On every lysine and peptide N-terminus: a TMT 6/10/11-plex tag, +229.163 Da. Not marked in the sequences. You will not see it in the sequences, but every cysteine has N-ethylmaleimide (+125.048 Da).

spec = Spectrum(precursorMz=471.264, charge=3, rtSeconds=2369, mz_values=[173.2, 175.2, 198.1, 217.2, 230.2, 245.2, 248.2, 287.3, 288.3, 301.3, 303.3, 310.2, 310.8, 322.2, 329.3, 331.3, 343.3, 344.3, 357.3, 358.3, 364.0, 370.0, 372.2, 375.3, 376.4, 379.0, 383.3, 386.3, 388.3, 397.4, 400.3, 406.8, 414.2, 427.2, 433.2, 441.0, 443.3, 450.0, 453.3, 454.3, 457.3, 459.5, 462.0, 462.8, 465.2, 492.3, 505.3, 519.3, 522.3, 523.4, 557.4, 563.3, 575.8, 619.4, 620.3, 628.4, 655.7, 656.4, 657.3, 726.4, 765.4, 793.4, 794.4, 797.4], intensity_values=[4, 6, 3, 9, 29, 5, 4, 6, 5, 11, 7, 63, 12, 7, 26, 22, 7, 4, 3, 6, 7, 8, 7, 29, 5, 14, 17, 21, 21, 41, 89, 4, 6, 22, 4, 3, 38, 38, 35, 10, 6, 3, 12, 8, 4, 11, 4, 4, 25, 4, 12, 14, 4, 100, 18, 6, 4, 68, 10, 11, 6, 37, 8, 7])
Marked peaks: {"175.2": "y1", "245.2": "y2-NH3", "301.3": "y5-H2O 2+", "310.2": "y5 2+", "357.3": "y3-H2O", "358.3": "y3-NH3", "375.3": "y3", "376.4": "y3 iso1", "379.0": "y6 2+", "388.3": "b4-H2O 2+", "397.4": "b4 2+", "505.3": "y4-NH3", "519.3": "b6 2+", "522.3": "y4", "523.4": "y4 iso1", "557.4": "b2", "575.8": "b7 2+", "619.4": "y5 or b8 2+", "628.4": "a3", "656.4": "b3", "657.3": "b3 iso1", "793.4": "b4", "794.4": "b4 iso1"}
Sequence: CVVHPFLSR
Estimated probability: 99%
Modifications: only the fixed ones
Molecular formula: C62[13C]4H103N16[15N]O15S
Calculated mass: 1410.7645 Da
Protein match: Valine--tRNA ligase (Vars1, Q9Z1Q9)
Protein's organism: Mus musculus
Order taken from the database: C1-V2

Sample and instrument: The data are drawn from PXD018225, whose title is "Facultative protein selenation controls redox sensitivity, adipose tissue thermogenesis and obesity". Organism(s): Mus musculus. Proteolysis was carried out with trypsin. Peptides were fragmented with CID and the spectra were recorded on LTQ Orbitrap Velos. Fragment tolerance: 0.5 m/z.